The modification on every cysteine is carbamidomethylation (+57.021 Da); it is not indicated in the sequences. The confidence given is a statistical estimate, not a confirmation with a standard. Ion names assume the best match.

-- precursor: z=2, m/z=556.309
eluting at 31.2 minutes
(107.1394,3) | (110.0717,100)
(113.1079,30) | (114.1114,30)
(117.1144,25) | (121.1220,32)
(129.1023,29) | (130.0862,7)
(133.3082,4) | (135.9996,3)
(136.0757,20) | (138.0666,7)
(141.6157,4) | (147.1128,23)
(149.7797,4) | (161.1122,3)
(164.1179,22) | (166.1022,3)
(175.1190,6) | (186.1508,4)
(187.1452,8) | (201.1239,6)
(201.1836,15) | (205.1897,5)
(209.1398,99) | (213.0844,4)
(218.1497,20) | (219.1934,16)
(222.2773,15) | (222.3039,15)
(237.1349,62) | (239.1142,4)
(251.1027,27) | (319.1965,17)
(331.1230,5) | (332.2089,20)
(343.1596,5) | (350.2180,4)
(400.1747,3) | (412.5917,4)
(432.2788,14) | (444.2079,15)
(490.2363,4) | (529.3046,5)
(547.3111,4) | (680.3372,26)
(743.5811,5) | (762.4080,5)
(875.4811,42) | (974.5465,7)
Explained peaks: Imm-H (110.0717) | y1-H2O (129.1023) | y1-NH3 (130.0862) | y1 (147.1128) | y2-NH3 (201.1239) | a2 (209.1398) | y2 (218.1497) | b2 (237.1349) | y3 (319.1965) | internal TND (331.1230) | b3-H2O (332.2089) | internal NDL (343.1596) | b3 (350.2180) | y4 (432.2788) | internal LTND (444.2079) | y5-H2O (529.3046) | y5 (547.3111) | b6 (680.3372) | y7 (762.4080) | y8 (875.4811) | y9 (974.5465)
Ranked matches:
1. HVLTNDLTAK [secure]
Elemental formula: C48H82N14O16
Calculated mass: 1110.6033 Da
Observed mass: 1110.603 Da

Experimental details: The analysed material came from Homo sapiens. Recorded for this sample: material: kidney tissue; method: LC-MS/MS, Q Exactive HF. Fragmented by HCD.